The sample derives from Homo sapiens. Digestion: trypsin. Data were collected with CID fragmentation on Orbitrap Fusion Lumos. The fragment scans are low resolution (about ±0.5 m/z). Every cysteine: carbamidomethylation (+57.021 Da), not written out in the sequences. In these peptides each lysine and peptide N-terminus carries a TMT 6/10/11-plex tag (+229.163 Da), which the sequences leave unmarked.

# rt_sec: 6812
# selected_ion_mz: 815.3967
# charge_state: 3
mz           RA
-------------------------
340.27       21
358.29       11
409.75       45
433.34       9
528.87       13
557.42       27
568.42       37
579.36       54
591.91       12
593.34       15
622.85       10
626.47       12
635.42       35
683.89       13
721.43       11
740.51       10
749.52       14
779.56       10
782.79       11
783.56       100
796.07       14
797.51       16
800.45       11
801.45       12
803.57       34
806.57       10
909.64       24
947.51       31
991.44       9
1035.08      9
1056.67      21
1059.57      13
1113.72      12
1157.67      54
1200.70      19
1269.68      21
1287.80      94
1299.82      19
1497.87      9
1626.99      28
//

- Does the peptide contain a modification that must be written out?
  No modification to report.

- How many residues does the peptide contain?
  21 residues.

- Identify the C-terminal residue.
  Arginine (R).

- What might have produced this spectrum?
  QPLPDEFGSSPLEPGACNGSR
Certainty: confident

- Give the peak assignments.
  433.34 [y4]; 593.34 [y5]; 721.43 [y7]; 409.75 [y8(2+)]; 947.51 [y9]; 1157.67 [y11]; 579.36 [y11(2+)]; 622.85 [y12(2+)]; 358.29 [b1]; 568.42 [b3]; 909.64 [b6]; 1056.67 [b7]; 528.87 [b7(2+)]; 1113.72 [b8]; 557.42 [b8(2+)]; 1200.70 [b9]; 1287.80 [b10]; 1497.87 [b12]; 749.52 [b12(2+)]; 1626.99 [b13]; 800.45 [y8-H2O]; 801.45 [y8-NH3]; 1035.08 [y20-H2O(2+)]; 1269.68 [b10-H2O]; 635.42 [b10-H2O(2+)]; 683.89 [b11-H2O(2+)]; 740.51 [b12-H2O(2+)]

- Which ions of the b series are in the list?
  b1, b3, b6, b7, b8, b9, b10, b12 and b13.

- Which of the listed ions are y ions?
  y4, y5, y7, y8, y9, y11 and y12.

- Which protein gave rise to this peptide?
  Ubiquitin carboxyl-terminal hydrolase 4 (USP4, Q13107), residues 633 to 653.

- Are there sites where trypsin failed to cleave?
  It has none.